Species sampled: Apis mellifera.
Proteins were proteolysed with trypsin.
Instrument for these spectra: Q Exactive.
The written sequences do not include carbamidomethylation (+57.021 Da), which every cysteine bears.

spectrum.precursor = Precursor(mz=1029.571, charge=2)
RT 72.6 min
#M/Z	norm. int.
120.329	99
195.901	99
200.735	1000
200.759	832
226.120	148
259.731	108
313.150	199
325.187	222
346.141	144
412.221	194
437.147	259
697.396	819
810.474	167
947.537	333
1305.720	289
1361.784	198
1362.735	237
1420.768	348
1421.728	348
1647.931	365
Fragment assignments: 313.150 -> b4, 325.187 -> int LPN, 412.221 -> b5, 697.396 -> y6, 810.474 -> y7, 947.537 -> y8, 1305.720 -> y12
Peptide: SPGAVLIDSSALHLPNPITR (highly likely)
Modified residues: none
Calculated monoisotopic mass: 2057.1269 Da
Matched intensity: 35%
Cleavages seen: 6 of 19
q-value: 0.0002
Protein match: Uncharacterized protein LOC726353 isoform X1 (726353, A0A7M7G005)
Observed mass: 2057.127 Da